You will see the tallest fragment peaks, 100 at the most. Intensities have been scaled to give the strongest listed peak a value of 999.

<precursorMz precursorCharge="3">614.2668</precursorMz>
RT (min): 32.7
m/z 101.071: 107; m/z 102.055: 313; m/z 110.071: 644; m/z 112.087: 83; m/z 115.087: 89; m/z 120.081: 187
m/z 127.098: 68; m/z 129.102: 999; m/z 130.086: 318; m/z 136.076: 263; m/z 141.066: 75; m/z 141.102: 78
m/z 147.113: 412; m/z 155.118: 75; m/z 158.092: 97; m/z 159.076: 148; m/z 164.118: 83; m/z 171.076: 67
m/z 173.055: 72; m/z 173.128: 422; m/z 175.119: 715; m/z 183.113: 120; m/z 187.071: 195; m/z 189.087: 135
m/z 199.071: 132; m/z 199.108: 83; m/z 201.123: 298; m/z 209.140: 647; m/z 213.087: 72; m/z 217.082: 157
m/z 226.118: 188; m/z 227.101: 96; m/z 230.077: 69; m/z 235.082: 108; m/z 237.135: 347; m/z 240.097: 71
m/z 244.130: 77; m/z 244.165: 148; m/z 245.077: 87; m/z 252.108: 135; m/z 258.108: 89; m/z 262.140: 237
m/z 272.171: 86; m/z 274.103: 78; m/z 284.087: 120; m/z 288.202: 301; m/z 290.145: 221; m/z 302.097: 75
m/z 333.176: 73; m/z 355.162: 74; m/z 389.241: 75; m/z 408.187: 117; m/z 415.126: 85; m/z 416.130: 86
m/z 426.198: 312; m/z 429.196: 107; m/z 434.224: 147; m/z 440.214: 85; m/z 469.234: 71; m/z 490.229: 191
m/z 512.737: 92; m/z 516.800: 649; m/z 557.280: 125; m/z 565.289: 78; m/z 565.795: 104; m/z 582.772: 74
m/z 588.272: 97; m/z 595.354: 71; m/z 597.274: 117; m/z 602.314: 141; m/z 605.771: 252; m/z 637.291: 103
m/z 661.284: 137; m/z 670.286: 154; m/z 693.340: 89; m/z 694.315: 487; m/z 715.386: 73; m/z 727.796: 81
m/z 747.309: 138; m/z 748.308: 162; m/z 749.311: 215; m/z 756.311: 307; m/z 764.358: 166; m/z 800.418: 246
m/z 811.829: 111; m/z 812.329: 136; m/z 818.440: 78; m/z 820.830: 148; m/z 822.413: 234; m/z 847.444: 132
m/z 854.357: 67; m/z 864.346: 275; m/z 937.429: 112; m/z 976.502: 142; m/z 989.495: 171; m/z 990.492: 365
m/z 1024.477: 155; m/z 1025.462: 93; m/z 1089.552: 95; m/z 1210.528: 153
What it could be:
1) LSEGDEGESDKGFAEDR (prob. 99%)
Chemical formula: C74H113N21O34 | Precursor mass error: +1.5 ppm | Backbone bonds with an ion: 14 of 16 | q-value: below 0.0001 | Protein: Folliculin-interacting protein 2 (FNIP2, Q9P278) | Protein positions: 783-799 | Species: Homo sapiens
Peak annotations: 102.055 imm(E); 112.087 imm(R-NH3); 120.081 imm(F); 158.092 y(1)-NH3; 173.128 a(2); 175.119 y(1); 183.113 b(2)-H2O; 201.123 b(2); 274.103 int SEG; 284.087 int EGD-H2O; 290.145 y(2); 302.097 int EGD; 490.229 y(4); 512.737 y(9)^2; 605.771 y(11)^2; 637.291 y(5); 661.284 y(12)-H2O^2; 670.286 y(12)^2; 694.315 y(6); 727.796 y(13)^2; 747.309 y(14)-H2O^2; 756.311 y(14)^2; 811.829 y(15)-H2O^2; 812.329 y(15)-NH3^2; 820.830 y(15)^2; 822.413 y(7); 864.346 y(16)^2; 937.429 y(8); 1024.477 y(9); 1210.528 y(11)

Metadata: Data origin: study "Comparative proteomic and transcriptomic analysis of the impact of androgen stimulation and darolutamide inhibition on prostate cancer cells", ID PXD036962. Sample source (organism): Homo sapiens. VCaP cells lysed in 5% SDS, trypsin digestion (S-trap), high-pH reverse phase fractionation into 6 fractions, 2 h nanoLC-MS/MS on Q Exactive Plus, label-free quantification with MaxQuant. Sample details: strain: VCaP; material: prostate cancer cell line. The peptides come from proteins digested with trypsin. Instrument: Q Exactive Plus; fragmentation: HCD.